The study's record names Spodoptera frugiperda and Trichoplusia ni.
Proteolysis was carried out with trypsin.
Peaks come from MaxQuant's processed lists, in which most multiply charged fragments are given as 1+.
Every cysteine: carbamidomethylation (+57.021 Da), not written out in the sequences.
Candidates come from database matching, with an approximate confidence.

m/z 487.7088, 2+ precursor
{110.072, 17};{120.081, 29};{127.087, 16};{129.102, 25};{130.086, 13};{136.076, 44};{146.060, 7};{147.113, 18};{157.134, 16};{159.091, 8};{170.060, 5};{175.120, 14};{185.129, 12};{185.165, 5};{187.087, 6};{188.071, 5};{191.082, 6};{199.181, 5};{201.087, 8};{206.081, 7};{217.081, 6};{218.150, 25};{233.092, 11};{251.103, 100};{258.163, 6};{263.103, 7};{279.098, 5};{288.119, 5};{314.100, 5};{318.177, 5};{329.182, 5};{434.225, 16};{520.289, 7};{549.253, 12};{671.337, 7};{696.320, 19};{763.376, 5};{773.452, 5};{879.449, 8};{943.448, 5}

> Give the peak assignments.
  147.11 y1 +K
  218.15 y2 +A
  434.23 y4 +SE
  549.25 y5 +D
  696.32 y6 +F
  279.10 b2 +DY
  129.10 y1-H2O
  130.09 y1-NH3
  329.18 y3-H2O
  251.10 a2
  201.09 int. EA
  217.08 int. SE
  263.10 int. FD
  288.12 int. SEA
  120.08 F immonium
  136.08 Y immonium

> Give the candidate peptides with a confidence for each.
DYFDSEAK (prob. 99%)

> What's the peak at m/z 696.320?
The ion observed at m/z 696.320 is y6. It represents the last 6 residues (FDSEAK), charge 1+.